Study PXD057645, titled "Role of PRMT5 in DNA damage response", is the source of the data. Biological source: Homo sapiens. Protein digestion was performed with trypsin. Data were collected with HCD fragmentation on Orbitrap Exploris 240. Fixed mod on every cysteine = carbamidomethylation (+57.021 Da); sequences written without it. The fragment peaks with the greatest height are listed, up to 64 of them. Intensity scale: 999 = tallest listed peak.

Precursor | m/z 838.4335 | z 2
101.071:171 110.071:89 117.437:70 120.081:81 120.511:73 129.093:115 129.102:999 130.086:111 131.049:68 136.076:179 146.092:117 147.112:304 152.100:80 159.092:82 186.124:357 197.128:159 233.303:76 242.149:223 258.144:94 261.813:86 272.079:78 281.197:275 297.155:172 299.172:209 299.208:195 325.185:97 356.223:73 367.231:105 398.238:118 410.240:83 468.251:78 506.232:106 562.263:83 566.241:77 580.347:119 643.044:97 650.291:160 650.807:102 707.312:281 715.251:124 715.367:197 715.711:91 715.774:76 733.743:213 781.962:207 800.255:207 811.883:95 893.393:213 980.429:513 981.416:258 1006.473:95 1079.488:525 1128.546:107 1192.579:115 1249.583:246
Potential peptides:
1. GKLQGIVSWGSGCAQK (0.99)
Modifications: only the fixed ones; Precursor error: +0.8 ppm; Bonds covered: 11 of 15; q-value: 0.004; Species: Bos taurus; Precursor neutral mass: 1674.852 Da; Peptide ends: one end was not made by the enzyme; Order not shown by the fragments: G1-K2, S11-G12, C13-Q15
Assignments: Imm-Q at 101.071, y1-H2O at 129.102, y1-NH3 at 130.086, y1 at 147.112, Imm-W at 159.092, b2 at 186.124, int LQ at 242.149, y2-NH3 at 258.144, b3-H2O at 281.197, int LQG at 299.172, b3 at 299.208, int QGIV at 398.238, b4-NH3 at 410.240, y4 at 506.232, b6-NH3 at 580.347, y6 at 650.291, y7 at 707.312, y8 at 893.393, y9 at 980.429, y10 at 1079.488, y11 at 1192.579, y12 at 1249.583